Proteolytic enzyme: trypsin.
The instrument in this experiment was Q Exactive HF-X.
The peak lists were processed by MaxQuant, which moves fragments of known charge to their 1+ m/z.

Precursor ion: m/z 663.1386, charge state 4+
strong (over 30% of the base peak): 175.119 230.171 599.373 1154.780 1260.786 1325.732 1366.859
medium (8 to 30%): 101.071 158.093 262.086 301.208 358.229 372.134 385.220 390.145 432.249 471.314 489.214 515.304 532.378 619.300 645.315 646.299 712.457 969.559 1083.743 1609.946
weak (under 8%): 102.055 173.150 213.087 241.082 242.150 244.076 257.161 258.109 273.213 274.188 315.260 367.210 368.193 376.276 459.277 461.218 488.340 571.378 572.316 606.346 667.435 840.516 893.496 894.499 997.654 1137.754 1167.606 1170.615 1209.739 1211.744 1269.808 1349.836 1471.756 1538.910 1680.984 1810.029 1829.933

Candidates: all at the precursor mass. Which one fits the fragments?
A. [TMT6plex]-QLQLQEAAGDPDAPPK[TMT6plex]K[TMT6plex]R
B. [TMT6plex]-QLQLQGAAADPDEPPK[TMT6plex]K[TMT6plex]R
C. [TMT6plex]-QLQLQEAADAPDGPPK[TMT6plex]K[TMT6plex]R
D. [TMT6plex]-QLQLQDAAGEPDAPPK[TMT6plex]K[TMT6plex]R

It's A: [TMT6plex]-QLQLQEAAGDPDAPPK[TMT6plex]K[TMT6plex]R. Count of matched b and y ions: 16 for A, 10 for B, 13 for C and 13 for D.

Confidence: firm, 99%
Peak labels: Imm-Q (101.071); Imm-E (102.055); y1-NH3 (158.093); y1 (175.119); int. DP (213.087); whole tag (230.171); int. LQ (242.150); int. QE (258.109); b1 (358.229); b2 (471.314); y2 (532.378); a3 (571.378); b3 (599.373); b4 (712.457); b5 (840.516); b6 (969.559); y5 (1083.743); y6-NH3 (1137.754); y6 (1154.780); y7 (1269.808); y8-NH3 (1349.836); y8 (1366.859); y10 (1538.910); y11 (1609.946); y12 (1680.984); y13 (1810.029)